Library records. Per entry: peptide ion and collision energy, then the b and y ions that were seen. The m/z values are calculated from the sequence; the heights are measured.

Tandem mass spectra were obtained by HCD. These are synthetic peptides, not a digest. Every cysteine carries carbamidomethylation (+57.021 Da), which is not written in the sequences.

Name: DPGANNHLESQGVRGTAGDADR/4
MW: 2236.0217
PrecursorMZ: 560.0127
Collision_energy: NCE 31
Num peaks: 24
175.119 12 y1+
213.087 11 b2+
270.108 9 b3+
341.146 3 b4+
361.183 9 y3+
533.231 6 y5+
537.768 16 y11++
545.261 2 b16+++
556.940 5 y16+++
594.954 7 y17+++
601.797 7 y12++
632.968 14 y18+++
645.313 20 y13++
656.647 23 y19+++
675.655 100 y20+++
688.311 3 b21+++
706.290 3 b7+
708.006 11 y21+++
709.835 34 y14++
738.353 2 b14++
762.338 4 y8+
766.377 22 y15++
766.864 20 b15++
834.906 7 y16++

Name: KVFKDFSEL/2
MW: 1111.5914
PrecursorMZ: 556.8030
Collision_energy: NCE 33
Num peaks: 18
132.102 66 y1+
228.171 21 b2+
261.145 8 y2+
348.177 9 y3+
375.239 25 b3+
383.218 2 b6++
426.734 4 b7++
491.256 28 b8++
495.245 5 y4+
503.334 14 b4+
610.272 3 y5+
618.361 12 b5+
738.367 31 y6+
765.429 16 b6+
852.461 25 b7+
885.435 100 y7+
981.504 37 b8+
984.504 42 y8+

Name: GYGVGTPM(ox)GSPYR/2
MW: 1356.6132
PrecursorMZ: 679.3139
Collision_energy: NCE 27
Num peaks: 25
175.119 4 y1+
221.092 16 b2+
278.114 51 b3+
338.182 1 y2+
377.182 16 b4+
412.192 27 y7++
434.203 4 b5+
435.235 16 y3+
462.716 5 y8++
491.227 1 y9++
522.267 3 y4+
535.251 8 b6+
540.761 6 y10++
569.271 13 y11++
579.289 9 y5+
650.803 2 y12++
726.324 3 y6+
779.339 1 b8+
823.377 100 y7+
923.393 1 b10+
924.424 14 y8+
981.446 85 y9+
1080.514 3 y10+
1137.536 11 y11+
1183.509 1 b12+

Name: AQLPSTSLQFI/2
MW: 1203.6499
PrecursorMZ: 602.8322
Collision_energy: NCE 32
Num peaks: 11
132.102 39 y1+
200.103 100 b2+
279.170 50 y2+
313.187 29 b3+
407.229 5 y3+
685.352 15 b7+
798.436 11 b8+
892.477 16 y8+
926.494 14 b9+
1005.562 6 y9+
1073.563 7 b10+

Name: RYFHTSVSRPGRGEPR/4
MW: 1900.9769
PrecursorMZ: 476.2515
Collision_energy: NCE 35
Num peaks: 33
175.119 18 y1+
272.172 100 y2+
302.653 24 b4++
320.172 5 b2+
337.853 2 y9+++
353.177 12 b5++
370.876 1 y10+++
384.709 8 y7++
396.693 4 b6++
399.886 2 y11+++
401.214 1 y3+
433.569 12 y12+++
446.227 2 b7++
458.236 7 y4+
462.760 1 y8++
467.240 48 b3+
479.255 10 y13+++
482.257 6 b12+++
501.264 3 b13+++
506.276 6 y9++
528.278 16 y14+++
544.278 44 b14+++
555.810 5 y10++
567.794 2 b9++
576.629 3 b15+++
582.633 18 y15+++
599.326 20 y11++
604.299 15 b4+
649.850 14 y12++
718.379 3 y13++
751.392 3 b13++
768.411 1 y7+
791.914 1 y14++

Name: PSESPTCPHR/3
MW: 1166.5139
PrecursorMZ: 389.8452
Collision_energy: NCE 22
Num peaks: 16
175.119 11 y1+
185.092 9 b2+
205.119 23 y3++
285.134 7 y4++
312.178 9 y2+
384.185 42 y6++
401.167 17 b4+
409.231 100 y3+
427.701 23 y7++
492.222 6 y8++
535.738 36 y9++
569.261 27 y4+
599.267 12 b6+
670.309 6 y5+
767.362 12 y6+
854.394 4 y7+